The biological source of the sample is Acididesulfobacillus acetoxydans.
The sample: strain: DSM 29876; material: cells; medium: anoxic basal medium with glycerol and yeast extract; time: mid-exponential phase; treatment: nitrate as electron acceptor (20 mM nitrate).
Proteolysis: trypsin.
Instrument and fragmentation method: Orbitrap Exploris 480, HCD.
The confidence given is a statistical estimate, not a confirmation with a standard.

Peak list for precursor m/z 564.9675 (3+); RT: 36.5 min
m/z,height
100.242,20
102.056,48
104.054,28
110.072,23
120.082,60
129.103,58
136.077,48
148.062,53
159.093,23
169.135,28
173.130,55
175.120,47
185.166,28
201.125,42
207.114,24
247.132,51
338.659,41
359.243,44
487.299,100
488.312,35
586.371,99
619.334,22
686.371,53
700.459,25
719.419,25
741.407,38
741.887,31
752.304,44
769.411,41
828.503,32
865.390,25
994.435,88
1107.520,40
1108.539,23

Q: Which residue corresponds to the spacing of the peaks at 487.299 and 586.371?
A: Observed 99.072, residue mass 99.068, matched to valine (V).

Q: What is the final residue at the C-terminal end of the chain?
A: That is arginine (R).

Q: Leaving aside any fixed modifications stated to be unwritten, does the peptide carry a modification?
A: No reportable modification.

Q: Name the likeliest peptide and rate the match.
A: GYDREMLELVQAIR - 0.99

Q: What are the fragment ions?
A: 102.056 (immonium E) | 104.054 (immonium M) | 136.077 (immonium Y) | 175.120 (y1+) | 359.243 (y3+) | 487.299 (y4+) | 586.371 (y5+) | 752.304 (b6+) | 828.503 (y7+) | 865.390 (b7+) | 994.435 (b8+) | 1107.520 (b9+)